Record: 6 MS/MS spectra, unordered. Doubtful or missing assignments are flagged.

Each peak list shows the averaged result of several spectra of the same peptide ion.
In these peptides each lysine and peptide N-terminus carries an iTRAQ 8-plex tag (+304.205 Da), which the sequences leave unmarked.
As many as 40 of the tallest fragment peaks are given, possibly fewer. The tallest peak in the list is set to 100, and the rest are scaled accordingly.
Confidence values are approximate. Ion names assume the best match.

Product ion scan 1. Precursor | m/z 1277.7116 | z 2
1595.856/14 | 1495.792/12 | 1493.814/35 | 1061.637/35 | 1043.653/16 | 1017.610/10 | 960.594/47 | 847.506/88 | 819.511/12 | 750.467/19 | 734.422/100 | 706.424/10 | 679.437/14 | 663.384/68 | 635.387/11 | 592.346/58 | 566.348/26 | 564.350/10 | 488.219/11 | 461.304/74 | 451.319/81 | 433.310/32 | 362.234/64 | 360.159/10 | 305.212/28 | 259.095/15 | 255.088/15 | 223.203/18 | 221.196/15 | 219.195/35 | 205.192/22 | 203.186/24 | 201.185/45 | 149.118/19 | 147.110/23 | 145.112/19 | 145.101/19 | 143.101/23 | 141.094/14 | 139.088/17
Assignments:
m/z 451.319: y(1) +K
m/z 566.348: y(2) +D
m/z 679.437: y(3) +L
m/z 750.467: y(4) +A
m/z 1493.814: y(10)
m/z 362.234: b(1) +G
m/z 461.304: b(2) +V
m/z 592.346: b(3) +M
m/z 663.384: b(4) +A
m/z 734.422: b(5) +A
m/z 847.506: b(6) +L
m/z 960.594: b(7) +L
m/z 1061.637: b(8) +T
m/z 433.310: a(2)
m/z 564.350: a(3)
m/z 635.387: a(4)
m/z 706.424: a(5)
m/z 819.511: a(6)
m/z 360.159: internal PFD
m/z 488.219: internal PFDQ
m/z 305.212: tag ion
Candidate sequences:
1. GVMAALLTPFDQQQALDK (prob. 0.99)

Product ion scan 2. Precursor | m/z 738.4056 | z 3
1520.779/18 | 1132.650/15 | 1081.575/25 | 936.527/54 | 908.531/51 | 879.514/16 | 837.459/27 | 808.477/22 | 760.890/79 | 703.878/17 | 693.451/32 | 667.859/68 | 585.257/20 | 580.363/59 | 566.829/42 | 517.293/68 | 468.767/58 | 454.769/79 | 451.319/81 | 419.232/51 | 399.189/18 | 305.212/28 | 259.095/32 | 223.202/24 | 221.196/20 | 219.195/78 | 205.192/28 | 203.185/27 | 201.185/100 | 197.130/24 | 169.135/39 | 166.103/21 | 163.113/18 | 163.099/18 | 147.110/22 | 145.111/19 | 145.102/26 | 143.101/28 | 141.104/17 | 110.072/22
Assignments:
m/z 451.319: y(1) +K
m/z 580.363: y(2) +E
m/z 693.451: y(3) +I
m/z 808.477: y(4) +D
m/z 879.514: y(5) +A
m/z 1081.575: y(7) +SD
m/z 837.459: b(4)
m/z 419.232: b(4)(2+)
m/z 936.527: b(5) +V
m/z 468.767: b(5)(2+)
m/z 517.293: b(6)(2+) +P
m/z 1132.650: b(7) +V
m/z 566.829: b(7)(2+)
m/z 667.859: b(9)(2+) +SD
m/z 1520.779: b(11) +AD
m/z 760.890: b(11)(2+)
m/z 908.531: a(5)
m/z 169.135: internal VP-CO
m/z 197.130: internal VP
m/z 399.189: internal PVSD
m/z 585.257: internal PVSDAD
m/z 305.212: tag ion
Candidate sequences:
1. DRFNVPVSDADIEK (prob. 0.99)

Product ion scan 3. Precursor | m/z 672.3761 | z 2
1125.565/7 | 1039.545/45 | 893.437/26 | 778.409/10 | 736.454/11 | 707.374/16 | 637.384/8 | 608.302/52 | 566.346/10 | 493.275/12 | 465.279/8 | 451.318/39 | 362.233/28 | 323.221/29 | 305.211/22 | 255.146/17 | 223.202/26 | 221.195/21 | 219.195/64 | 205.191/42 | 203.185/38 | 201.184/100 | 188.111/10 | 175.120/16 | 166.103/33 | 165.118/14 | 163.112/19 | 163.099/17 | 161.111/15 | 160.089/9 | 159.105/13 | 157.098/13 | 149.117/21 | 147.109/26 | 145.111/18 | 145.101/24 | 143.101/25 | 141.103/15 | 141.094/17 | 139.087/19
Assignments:
m/z 451.318: y(1) +K
m/z 566.346: y(2) +D
m/z 637.384: y(3) +A
m/z 736.454: y(4) +V
m/z 362.233: b(1) +G
m/z 493.275: b(2) +M
m/z 608.302: b(3) +D
m/z 707.374: b(4) +V
m/z 778.409: b(5) +A
m/z 893.437: b(6) +D
m/z 465.279: a(2)
m/z 305.211: tag ion
Candidate sequences:
1. GMDVADK (prob. 0.99)

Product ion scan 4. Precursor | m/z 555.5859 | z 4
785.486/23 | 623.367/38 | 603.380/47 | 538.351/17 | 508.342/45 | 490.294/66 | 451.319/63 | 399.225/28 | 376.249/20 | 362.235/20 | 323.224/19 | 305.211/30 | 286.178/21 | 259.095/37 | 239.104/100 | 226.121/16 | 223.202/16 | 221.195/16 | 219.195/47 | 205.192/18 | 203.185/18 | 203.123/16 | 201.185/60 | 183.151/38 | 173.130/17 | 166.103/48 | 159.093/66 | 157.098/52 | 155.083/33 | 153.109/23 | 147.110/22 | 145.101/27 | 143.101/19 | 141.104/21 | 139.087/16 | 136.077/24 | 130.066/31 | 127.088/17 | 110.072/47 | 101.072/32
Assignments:
m/z 451.319: y(1) +K
m/z 508.342: y(2) +G
m/z 623.367: y(3) +D
m/z 362.235: b(1) +G
m/z 490.294: b(2) +Q
m/z 603.380: b(3) +L
m/z 785.486: b(5)-H2O
m/z 101.072: imm(Q)
m/z 305.211: tag ion
Candidate sequences:
1. GQLVTVVGPITGAVDGK (prob. 0.90)

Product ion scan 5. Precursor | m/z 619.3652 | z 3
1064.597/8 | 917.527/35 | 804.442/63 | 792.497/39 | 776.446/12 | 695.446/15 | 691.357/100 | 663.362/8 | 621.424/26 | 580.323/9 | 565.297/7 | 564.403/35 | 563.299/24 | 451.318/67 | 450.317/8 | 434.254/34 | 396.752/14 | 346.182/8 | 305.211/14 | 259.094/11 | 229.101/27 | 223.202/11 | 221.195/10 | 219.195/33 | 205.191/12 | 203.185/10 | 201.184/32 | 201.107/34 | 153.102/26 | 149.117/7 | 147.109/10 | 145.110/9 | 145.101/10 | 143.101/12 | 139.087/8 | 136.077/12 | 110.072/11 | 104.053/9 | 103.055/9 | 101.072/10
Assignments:
m/z 451.318: y(1) +K
m/z 564.403: y(2) +I
m/z 695.446: y(3) +M
m/z 792.497: y(4) +P
m/z 396.752: y(4)(2+)
m/z 434.254: b(1) +E
m/z 563.299: b(2) +E
m/z 691.357: b(3) +Q
m/z 804.442: b(4) +I
m/z 917.527: b(5) +L
m/z 1064.597: b(6) +F
m/z 663.362: a(3)
m/z 776.446: a(4)
m/z 201.107: internal PM-CO
m/z 229.101: internal PM
m/z 101.072: imm(Q)
m/z 104.053: imm(M)
m/z 305.211: tag ion
Candidate sequences:
1. EEQILFPMIK (prob. 0.99)

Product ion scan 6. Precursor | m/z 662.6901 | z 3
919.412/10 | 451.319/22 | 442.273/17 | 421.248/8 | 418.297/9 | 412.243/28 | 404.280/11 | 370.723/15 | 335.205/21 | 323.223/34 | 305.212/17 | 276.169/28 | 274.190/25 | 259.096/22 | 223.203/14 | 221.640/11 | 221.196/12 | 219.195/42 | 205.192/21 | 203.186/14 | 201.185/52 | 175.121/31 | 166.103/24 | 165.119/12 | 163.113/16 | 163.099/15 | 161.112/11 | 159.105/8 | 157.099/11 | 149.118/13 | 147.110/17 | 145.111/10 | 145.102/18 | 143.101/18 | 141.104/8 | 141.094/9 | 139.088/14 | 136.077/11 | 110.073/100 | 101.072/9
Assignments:
m/z 175.121: y(1) +R
m/z 276.169: y(2) +T
m/z 919.412: y(8)
m/z 442.273: b(1) +H
m/z 221.640: b(1)(2+)
m/z 335.205: b(3)(2+) +LN
m/z 370.723: b(4)(2+) +A
m/z 421.248: b(5)(2+) +T
m/z 412.243: b(5)-H2O(2+)
m/z 110.073: imm(H)
m/z 305.212: tag ion
Candidate sequences:
1. HLNATIIN(+0.98)EGDINTR (prob. 0.50)
2. HLNATIINEGDIN(+0.98)TR (prob. 0.45)

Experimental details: Sampled organism(s): Escherichia coli. The method of fragmentation was HCD.